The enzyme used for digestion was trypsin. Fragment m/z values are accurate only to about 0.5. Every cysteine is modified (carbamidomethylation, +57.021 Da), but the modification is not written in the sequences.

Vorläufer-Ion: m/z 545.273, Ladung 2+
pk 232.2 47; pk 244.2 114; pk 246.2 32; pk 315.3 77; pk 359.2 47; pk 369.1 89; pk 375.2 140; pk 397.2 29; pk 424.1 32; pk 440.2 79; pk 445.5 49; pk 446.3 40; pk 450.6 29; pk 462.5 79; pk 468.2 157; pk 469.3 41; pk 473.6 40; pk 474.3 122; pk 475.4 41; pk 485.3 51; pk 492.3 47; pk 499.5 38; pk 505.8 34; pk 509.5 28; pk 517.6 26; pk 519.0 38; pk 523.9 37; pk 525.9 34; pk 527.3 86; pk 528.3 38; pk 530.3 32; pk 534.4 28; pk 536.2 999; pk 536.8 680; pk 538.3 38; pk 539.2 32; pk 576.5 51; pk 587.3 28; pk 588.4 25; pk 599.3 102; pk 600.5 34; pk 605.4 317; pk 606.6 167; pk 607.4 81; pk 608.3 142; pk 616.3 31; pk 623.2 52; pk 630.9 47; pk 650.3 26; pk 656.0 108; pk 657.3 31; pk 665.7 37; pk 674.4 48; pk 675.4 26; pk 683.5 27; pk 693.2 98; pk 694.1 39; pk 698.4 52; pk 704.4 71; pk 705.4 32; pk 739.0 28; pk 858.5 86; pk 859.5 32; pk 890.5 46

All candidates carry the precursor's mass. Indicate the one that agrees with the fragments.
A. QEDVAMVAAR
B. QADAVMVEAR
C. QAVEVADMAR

B, peptide QADAVMVEAR. Matched b and y ion counts: 3 for A, 10 for B and 5 for C.

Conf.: confident, 99%
Explained peaks: 246.2 (y2 +AR) | 375.2 (y3 +E) | 474.3 (y4 +V) | 605.4 (y5 +M) | 704.4 (y6 +V) | 890.5 (y8 +DA) | 315.3 (b3 +QAD) | 485.3 (b5 +AV) | 616.3 (b6 +M) | 587.3 (y5-H2O) | 369.1 (b4-NH3) | 468.2 (b5-NH3) | 599.3 (b6-NH3) | 698.4 (b7-NH3) | 536.2 (parent-H2O^2) | 469.3 (b5-NH3 13C) | 475.4 (y4 13C) | 705.4 (y6 13C)